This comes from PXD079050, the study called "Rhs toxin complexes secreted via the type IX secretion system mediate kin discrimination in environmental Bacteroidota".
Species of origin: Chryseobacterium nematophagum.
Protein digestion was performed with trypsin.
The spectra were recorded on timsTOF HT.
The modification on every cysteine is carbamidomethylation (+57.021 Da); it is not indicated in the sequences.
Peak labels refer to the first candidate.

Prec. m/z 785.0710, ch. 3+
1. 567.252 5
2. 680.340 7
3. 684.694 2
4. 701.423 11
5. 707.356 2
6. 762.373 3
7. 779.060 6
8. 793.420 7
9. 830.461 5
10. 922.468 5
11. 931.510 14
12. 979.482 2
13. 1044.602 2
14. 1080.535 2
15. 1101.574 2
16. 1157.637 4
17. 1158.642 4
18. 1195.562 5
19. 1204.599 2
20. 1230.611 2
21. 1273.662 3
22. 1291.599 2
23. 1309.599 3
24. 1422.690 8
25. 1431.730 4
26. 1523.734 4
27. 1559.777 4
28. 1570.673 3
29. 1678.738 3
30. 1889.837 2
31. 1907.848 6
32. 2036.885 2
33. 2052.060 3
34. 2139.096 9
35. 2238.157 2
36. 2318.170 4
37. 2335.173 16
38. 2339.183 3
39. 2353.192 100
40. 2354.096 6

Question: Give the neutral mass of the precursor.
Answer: 2352.191 Da, which is the difference m/z − 1.00728 multiplied by 3.

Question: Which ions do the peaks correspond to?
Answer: 701.423 y6; 830.461 y7; 931.510 y8; 1044.602 y9; 1158.642 y10; 1273.662 y11; 1431.730 y13; 2052.060 y18; 684.694 y18+++; 2139.096 y19; 2238.157 y20; 567.252 b5; 680.340 b6; 793.420 b7; 922.468 b8; 979.482 b9; 1080.535 b10; 1195.562 b11; 1309.599 b12; 1422.690 b13; 1523.734 b14; 762.373 b14++; 707.356 y13-H2O++; 1291.599 b12-H2O; 779.060 parent-H2O+++; 2353.192 parent

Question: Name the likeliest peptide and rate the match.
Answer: {"DVSHQILEGTDNLTEPELSKK": "near certain"}